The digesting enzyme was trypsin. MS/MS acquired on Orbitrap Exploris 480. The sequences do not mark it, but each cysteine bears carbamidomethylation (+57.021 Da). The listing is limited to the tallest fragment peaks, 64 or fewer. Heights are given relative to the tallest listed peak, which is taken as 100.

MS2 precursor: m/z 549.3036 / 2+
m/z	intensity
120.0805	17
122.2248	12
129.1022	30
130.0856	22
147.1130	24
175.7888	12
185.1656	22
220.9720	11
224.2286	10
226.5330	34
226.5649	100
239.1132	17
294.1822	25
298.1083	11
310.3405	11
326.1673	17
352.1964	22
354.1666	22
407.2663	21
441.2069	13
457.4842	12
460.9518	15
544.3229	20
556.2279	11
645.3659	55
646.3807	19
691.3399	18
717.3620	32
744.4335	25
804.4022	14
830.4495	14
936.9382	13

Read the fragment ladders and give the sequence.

The neutral mass is 1096.593 Da for the 2+ precursor at m/z 549.3036.

With water plus a proton (19.018) as the starting point, the y ladder from the C-terminus reads:
y1 147.1130: +128.0952 = K
y2 294.1822: +147.0692 = F
y3 407.2663: +113.0841 = L/I
y4 544.3229: +137.0566 = H
y5 645.3659: +101.0430 = T
y6 744.4335: +99.0676 = V
Last y ion to MH+: 353.17 = a stretch that the mass alone does not identify

Starting from a proton (1.007), the b series reads from the N-terminus:
b? 354.1666: +353.1593 = a stretch that the mass alone does not identify
b? 691.3399: +337.1733 = a stretch that the mass alone does not identify
Step from the last b ion to MH+ less water: 388.25 = a stretch that the mass alone does not identify

Combined: [353.1593 Da]VTHLFK. These steps give only the mass of each gap. I and L are not distinguished.

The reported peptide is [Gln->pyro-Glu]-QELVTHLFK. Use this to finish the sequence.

353.1593 = [Gln->pyro-Glu]-QEL (calculated 353.159)
Whole peptide: calculated 1096.592 Da, measured 1096.593.

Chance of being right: 99%
Identified fragments: 120.08: imm F | 129.10: y1-H2O | 130.09: y1-NH3 | 147.11: y1 | 294.18: y2 | 326.17: a3 | 352.20: internal THL | 354.17: b3 | 407.27: y3 | 544.32: y4 | 645.37: y5 | 691.34: b6 | 744.43: y6